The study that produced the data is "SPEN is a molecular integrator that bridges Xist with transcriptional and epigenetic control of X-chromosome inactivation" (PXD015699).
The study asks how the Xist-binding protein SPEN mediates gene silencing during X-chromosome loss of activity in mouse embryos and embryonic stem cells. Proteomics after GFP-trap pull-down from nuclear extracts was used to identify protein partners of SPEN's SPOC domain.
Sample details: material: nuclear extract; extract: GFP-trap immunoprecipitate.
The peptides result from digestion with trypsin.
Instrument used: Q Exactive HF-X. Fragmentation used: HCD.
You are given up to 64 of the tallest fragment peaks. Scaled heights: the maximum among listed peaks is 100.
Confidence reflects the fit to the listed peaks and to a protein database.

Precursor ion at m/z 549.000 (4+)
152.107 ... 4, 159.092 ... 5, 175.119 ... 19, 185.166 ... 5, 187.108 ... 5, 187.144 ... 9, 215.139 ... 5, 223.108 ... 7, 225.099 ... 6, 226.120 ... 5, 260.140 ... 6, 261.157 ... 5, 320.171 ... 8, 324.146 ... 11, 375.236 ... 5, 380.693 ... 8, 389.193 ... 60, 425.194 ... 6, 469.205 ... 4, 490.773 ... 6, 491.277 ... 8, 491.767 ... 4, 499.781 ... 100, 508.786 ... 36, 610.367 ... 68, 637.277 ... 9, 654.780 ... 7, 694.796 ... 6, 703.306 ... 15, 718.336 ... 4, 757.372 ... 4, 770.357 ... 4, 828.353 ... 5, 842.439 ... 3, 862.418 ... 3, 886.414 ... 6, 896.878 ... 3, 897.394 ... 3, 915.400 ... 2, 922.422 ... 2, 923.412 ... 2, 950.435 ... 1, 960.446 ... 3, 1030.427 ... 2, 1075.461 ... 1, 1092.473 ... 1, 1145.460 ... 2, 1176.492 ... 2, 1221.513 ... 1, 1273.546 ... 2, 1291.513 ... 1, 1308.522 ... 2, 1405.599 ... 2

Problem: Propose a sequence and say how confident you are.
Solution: LTWHSYPSEDDDKKDDKN 99%

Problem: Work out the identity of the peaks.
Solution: [(261.157, "y2 +KN"), (862.418, "y7"), (1092.473, "y9 +DD"), (1221.513, "y10 +E"), (654.780, "y11^2+ +S"), (1405.599, "y12 +P"), (703.306, "y12^2+"), (469.205, "y12^3+"), (828.353, "y14^2+ +SY"), (896.878, "y15^2+ +H"), (215.139, "b2 +LT"), (1075.461, "y9-17"), (1291.513, "y11-17"), (694.796, "y12-17^2+"), (770.357, "b6-18"), (187.144, "a2"), (159.092, "immonium W")]